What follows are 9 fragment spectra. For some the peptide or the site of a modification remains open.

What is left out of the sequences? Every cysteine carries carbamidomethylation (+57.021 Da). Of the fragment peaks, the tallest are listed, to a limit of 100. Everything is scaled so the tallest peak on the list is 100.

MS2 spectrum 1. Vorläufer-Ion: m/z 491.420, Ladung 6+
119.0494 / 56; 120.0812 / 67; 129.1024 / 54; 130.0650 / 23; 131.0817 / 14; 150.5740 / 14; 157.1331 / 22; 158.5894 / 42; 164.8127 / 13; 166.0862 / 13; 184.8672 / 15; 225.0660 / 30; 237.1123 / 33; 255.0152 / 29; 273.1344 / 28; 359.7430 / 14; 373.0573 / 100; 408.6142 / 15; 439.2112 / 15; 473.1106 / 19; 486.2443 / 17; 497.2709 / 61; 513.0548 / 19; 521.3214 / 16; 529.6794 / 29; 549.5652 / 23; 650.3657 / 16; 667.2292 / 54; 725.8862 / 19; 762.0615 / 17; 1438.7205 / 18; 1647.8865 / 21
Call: NWVM(+15.99)IPHVTHFDKTDITELEAFRK - low, 60%
Peaks accounted for: 120.0812 [imm. F]; 129.1024 [y1-H2O+]; 273.1344 [a2+]; 439.2112 [b7-NH3++]; 497.2709 [y8++]; 521.3214 [y4+]; 650.3657 [y5+]; 725.8862 [y12++]; 762.0615 [y19+++]

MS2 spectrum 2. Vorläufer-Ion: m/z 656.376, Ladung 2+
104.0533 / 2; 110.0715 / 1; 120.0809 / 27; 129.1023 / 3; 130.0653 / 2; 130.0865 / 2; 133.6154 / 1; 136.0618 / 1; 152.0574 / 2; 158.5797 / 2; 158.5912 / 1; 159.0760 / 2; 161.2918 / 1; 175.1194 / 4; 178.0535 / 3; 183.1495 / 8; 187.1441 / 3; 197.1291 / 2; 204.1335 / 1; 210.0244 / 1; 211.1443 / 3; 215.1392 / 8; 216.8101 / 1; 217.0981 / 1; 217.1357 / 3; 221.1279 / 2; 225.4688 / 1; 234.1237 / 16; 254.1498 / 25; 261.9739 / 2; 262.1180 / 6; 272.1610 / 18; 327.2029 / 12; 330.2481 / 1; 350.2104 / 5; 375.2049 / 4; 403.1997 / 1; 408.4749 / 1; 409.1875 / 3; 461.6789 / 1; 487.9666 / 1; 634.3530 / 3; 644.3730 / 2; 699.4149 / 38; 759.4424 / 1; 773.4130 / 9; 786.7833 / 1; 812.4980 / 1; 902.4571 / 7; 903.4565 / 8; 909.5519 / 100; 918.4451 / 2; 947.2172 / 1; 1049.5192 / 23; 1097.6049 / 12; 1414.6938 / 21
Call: LTGMPIPLNSLR - very high, 99%
Monoisotopic mass: 1310.7380 Da; Explained intensity: 57%; Residues whose order the peaks leave open: L1-T2, P7-L11
Peaks accounted for: 104.0533 [imm. M]; 159.0760 [int(TG)]; 175.1194 [y1+]; 183.1495 [int(PI-CO)]; 187.1441 [a2+]; 197.1291 [b2-H2O+]; 211.1443 [int(PI)]; 215.1392 [b2+]; 254.1498 [b3-H2O+]; 272.1610 [b3+]; 350.2104 [y6++]; 375.2049 [a4+]; 403.1997 [b4+]; 699.4149 [y6+]; 812.4980 [y7+]; 909.5519 [y8+]; 1097.6049 [y10+]

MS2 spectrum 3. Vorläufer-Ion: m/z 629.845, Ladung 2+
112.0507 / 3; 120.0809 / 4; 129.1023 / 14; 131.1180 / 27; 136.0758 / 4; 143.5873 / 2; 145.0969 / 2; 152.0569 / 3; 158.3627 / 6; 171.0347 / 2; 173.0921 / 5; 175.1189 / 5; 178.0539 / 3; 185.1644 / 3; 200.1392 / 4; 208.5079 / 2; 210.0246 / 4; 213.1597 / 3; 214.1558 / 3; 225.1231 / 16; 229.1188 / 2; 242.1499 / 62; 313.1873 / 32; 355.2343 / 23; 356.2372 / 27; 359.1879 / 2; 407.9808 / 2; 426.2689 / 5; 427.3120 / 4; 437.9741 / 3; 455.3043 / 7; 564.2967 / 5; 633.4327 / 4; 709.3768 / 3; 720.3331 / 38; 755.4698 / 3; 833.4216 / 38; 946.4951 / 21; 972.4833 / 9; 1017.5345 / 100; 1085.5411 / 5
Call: LQALLGRMEEV - high, 90%
Monoisotopic mass: 1257.6751 Da; Explained intensity: 68%; Residues whose order the peaks leave open: L1-Q2, G6-V11
Peaks accounted for: 214.1558 [a2+]; 225.1231 [b2-NH3+]; 229.1188 [y2-H2O+]; 242.1499 [b2+]; 313.1873 [b3+]; 355.2343 [int(ALLG)]; 426.2689 [b4+]; 564.2967 [y10-H2O++]; 720.3331 [y6+]; 833.4216 [y7+]; 946.4951 [y8+]; 1017.5345 [y9+]

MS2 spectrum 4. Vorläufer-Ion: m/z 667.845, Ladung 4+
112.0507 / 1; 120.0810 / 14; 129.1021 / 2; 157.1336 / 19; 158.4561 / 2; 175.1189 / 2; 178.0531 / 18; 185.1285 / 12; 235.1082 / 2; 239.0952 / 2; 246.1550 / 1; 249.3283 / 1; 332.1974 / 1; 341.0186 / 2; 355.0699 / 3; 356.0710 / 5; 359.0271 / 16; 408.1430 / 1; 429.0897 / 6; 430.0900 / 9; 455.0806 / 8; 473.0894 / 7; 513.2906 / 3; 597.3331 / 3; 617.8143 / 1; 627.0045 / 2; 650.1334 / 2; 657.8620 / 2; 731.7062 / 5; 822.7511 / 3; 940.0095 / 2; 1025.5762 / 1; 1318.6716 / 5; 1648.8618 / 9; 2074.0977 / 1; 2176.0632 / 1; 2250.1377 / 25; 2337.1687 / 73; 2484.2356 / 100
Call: ALFSGGEETKPTEQPAPKAEAKPER - high, 90%
Monoisotopic mass: 2667.3504 Da; Explained intensity: 72%; Residues whose order the peaks leave open: A1-L2, G6-K10, P11-Q14, P15-A16, P17-E24
Peaks accounted for: 120.0810 [imm. F]; 157.1336 [a2+]; 175.1189 [y1+]; 185.1285 [b2+]; 235.1082 [int(FS)]; 332.1974 [b3+]; 513.2906 [y9++]; 597.3331 [y11++]; 731.7062 [y20+++]; 1025.5762 [y9+]; 1648.8618 [y15+]; 2250.1377 [y21+]; 2337.1687 [y22+]; 2484.2356 [y23+]

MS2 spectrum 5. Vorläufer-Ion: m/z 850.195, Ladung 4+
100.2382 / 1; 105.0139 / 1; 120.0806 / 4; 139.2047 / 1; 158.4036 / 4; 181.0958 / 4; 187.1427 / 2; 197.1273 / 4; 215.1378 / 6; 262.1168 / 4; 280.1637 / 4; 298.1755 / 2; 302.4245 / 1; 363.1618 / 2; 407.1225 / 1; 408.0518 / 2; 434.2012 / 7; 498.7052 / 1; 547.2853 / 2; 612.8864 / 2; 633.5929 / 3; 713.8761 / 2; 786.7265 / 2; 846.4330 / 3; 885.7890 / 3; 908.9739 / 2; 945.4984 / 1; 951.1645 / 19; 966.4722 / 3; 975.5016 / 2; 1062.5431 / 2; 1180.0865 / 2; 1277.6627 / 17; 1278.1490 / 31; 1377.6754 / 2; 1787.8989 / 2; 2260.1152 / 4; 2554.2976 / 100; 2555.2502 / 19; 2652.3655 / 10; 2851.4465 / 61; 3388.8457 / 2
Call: ITFNAPTVPVVNNVDVKCETNGDAIRDALVR - low, 60%
Peaks accounted for: 120.0806 [imm. F]; 187.1427 [a2+]; 197.1273 [b2-H2O+]; 215.1378 [b2+]; 262.1168 [int(FN)]; 280.1637 [int(PTV-H2O)]; 298.1755 [int(PTV)]; 363.1618 [int(TFN)]; 434.2012 [int(TFNA)]; 547.2853 [b5+]; 786.7265 [y21+++]; 908.9739 [y16++]; 951.1645 [y26+++]; 966.4722 [y17++]; 1277.6627 [y23++]; 2554.2976 [y23+]; 2851.4465 [y26+]

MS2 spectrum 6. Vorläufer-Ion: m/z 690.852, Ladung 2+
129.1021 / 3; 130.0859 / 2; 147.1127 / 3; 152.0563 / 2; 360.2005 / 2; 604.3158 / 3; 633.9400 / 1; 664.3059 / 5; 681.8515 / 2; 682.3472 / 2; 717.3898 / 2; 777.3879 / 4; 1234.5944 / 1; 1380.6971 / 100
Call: YRQTDIPCTVK - high, 90%
Monoisotopic mass: 1379.6867 Da; Explained intensity: 96%; Residues whose order the peaks leave open: Y1-D5, P7-V10
Peaks accounted for: 129.1021 [y1-H2O+]; 130.0859 [y1-NH3+]; 147.1127 [y1+]; 604.3158 [y5+]; 664.3059 [b5+]; 681.8515 [precursor-H2O++]; 682.3472 [precursor-NH3++]; 717.3898 [y6+]; 777.3879 [b6+]; 1234.5944 [b10+]; 1380.6971 [precursor+]

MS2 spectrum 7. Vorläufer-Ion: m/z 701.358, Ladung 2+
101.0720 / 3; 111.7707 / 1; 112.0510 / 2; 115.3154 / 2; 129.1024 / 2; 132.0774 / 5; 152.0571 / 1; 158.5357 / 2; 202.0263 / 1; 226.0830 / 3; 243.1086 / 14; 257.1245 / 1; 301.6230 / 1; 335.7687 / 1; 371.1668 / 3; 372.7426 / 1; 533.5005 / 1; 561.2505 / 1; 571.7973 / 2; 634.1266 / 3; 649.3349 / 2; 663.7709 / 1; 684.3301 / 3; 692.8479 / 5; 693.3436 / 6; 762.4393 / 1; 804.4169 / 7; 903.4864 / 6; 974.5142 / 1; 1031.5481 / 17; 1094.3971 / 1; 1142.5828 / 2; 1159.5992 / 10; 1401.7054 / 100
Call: NQQGAVASRIDKD - high, 90%
Monoisotopic mass: 1400.7008 Da; Explained intensity: 84%; Residues whose order the peaks leave open: N1-Q2, A7-D13
Peaks accounted for: 101.0720 [imm. Q]; 226.0830 [b2-NH3+]; 243.1086 [b2+]; 257.1245 [int(QGA)]; 371.1668 [b3+]; 571.7973 [y11-NH3++]; 692.8479 [precursor-NH3++]; 693.3436 [precursor-NH3++ isotope]; 804.4169 [y7+]; 903.4864 [y8+]; 974.5142 [y9+]; 1031.5481 [y10+]; 1142.5828 [y11-NH3+]; 1159.5992 [y11+]; 1401.7054 [precursor+]

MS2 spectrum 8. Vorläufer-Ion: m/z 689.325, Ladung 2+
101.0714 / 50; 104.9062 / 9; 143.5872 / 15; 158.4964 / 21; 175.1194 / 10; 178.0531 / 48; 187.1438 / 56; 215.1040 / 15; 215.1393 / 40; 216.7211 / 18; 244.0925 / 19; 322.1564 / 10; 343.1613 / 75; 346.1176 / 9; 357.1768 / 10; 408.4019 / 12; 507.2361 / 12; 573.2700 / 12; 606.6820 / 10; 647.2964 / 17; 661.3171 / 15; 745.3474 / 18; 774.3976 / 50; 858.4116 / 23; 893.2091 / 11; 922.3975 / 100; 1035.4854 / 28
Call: VDQLSNDVNAM(+15.99)R - very high, 99%
Monoisotopic mass: 1376.6354 Da; Explained intensity: 48%; Residues whose order the peaks leave open: V1-D2, S5-V8, N9-A10
Peaks accounted for: 101.0714 [imm. Q]; 175.1194 [y1+]; 215.1040 [b2+]; 322.1564 [y2+]; 343.1613 [b3+]; 357.1768 [int(DQL)]; 507.2361 [y4+]; 573.2700 [y10-H2O++]; 858.4116 [y8-CH4SO+]; 922.3975 [y8+]; 1035.4854 [y9+]

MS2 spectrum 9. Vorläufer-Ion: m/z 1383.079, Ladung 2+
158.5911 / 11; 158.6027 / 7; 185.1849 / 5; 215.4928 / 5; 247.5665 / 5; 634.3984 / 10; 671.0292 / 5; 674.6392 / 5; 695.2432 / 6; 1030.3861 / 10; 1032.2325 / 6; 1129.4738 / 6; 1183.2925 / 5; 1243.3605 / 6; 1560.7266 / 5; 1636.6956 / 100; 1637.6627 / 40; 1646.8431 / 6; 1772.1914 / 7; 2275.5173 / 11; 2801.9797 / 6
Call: DGAEDAQDDLVPSIQDDGCESGACKI - low, 60%
Peaks accounted for: 1030.3861 [b10+]; 1129.4738 [b11+]; 1636.6956 [y15+]

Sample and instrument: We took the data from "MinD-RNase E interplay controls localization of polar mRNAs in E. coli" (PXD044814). The sample under study is from Escherichia coli. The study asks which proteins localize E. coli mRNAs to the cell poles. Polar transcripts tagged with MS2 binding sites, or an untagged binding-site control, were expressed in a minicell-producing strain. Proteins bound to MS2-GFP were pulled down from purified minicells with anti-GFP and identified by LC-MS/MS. Minicells purified and lysed; anti-GFP pull-down of MS2-GFP-bound mRNA-protein complexes; on-bead trypsin digestion, C18 stage tips; nano-UPLC (Easy-nLC1000) 240-min gradient on Q Exactive Plus, HCD; MaxQuant/Perseus analysis. Protein digestion was performed with trypsin. The mass spectrometer was Q Exactive Plus. Note that fragments of known charge are reported as if singly charged.